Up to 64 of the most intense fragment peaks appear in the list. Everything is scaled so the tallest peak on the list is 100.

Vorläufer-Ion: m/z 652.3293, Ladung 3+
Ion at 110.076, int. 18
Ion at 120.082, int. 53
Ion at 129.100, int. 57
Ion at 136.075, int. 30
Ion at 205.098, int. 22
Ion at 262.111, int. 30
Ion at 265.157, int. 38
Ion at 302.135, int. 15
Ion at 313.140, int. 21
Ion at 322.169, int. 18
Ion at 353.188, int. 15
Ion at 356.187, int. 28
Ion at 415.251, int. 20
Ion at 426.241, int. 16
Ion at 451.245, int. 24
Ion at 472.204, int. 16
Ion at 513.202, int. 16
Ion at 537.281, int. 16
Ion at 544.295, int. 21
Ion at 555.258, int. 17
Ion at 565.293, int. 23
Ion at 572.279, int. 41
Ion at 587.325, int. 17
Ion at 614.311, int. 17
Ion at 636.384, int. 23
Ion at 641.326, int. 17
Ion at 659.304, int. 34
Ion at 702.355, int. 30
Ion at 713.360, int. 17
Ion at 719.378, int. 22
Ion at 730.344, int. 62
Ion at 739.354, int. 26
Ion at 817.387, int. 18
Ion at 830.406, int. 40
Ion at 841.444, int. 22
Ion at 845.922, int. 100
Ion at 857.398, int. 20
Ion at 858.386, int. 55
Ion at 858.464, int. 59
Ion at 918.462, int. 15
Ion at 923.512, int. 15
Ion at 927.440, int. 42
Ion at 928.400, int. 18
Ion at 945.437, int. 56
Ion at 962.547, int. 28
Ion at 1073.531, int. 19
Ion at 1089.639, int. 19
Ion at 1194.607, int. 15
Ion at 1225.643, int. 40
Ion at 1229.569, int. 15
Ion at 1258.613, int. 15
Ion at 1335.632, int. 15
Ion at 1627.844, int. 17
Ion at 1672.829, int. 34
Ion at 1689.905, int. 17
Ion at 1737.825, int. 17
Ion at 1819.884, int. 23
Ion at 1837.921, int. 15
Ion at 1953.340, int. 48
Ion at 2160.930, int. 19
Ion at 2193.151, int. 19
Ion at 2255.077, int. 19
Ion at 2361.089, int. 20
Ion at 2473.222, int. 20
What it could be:
#1 RAQSESAQSKM[Oxidation]LSGVGGFV (0.99)
Elemental formula: C81H135N25O29S
Monoisotopic mass: 1953.9578 Da
Precursor error: +4.2 ppm
Explained intensity: 48%
Cleavages seen: 10 of 18
Source protein: HLA class II histocompatibility antigen, DR beta 5 chain (HLA-DRB5, Q30154)
Taxon: Homo sapiens
Precursor neutral mass: 1953.966 Da
Ions assigned: Imm-F at 120.082; internal-GF at 205.098; y2 at 265.157; y3 at 322.169; b10++ at 537.281; b5-NH3 at 555.258; b5 at 572.279; b6 at 659.304; b13-NH3++ at 702.355; b7 at 730.344; b14++ at 739.354; b16++ at 817.387; a8 at 830.406; b17++ at 845.922; b8 at 858.386; b9-H2O at 927.440; b9-NH3 at 928.400; b9 at 945.437; b10 at 1073.531; y12 at 1225.643; b17-H2O at 1672.829; b18-H2O at 1819.884; b18 at 1837.921

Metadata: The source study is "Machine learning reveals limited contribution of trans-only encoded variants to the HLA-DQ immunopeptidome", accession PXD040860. Organism of origin: Homo sapiens. Sample conditions: run type: fraction series; strain: IHW09013; material: HLA-homozygous B lymphoblastoid cells; medium: RPMI with 15% fetal bovine serum and sodium pyruvate; extract: HLA-DQ-bound peptides (SPVL3 antibody affinity eluate); fraction: RP-HPLC fraction 22. No enzymatic digestion preceded the measurement of these peptides. Which instrument? TripleTOF 5600.